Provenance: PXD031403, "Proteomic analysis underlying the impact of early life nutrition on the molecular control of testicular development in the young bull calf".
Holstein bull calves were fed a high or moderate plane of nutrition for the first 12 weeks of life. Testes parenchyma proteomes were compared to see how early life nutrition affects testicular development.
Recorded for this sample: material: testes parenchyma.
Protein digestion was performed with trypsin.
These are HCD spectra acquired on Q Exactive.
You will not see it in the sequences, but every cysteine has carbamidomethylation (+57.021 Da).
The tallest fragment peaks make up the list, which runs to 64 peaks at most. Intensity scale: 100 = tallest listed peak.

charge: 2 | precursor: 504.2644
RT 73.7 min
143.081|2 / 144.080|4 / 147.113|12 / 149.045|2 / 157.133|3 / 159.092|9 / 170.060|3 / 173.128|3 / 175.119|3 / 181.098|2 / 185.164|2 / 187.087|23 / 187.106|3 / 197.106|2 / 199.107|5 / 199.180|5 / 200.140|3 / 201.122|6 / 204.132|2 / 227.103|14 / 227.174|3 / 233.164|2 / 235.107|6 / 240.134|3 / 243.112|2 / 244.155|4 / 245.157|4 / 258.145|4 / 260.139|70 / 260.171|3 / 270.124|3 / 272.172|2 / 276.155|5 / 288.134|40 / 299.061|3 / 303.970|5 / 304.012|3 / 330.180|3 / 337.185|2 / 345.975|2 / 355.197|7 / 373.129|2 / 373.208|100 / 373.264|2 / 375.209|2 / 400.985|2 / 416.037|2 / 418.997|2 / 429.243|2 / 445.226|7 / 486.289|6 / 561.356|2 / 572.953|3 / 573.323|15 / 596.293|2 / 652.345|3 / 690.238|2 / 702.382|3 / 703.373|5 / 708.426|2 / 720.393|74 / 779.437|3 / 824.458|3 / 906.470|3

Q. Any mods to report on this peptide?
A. No, there is none to report.

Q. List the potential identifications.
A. TWFSIPEK
Conf.: 99%

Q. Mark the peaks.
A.
147.11: y1
159.09: imm. W
173.13: int SI-CO
199.11: int PE-CO
201.12: int SI
227.10: int PE
235.11: int FS
258.15: y2-H2O
260.14: a2
270.12: b2-H2O
276.16: y2
288.13: b2
355.20: y3-H2O
373.21: y3
445.23: y7-NH3++
486.29: y4
573.32: y5
702.38: y6-H2O
720.39: y6
906.47: y7

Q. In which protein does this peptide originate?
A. Dihydrofolate reductase (DHFR, P00376), residues 57 to 64.

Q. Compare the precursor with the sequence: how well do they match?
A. A theoretical m/z of 504.2635 puts the error at +1.8 ppm.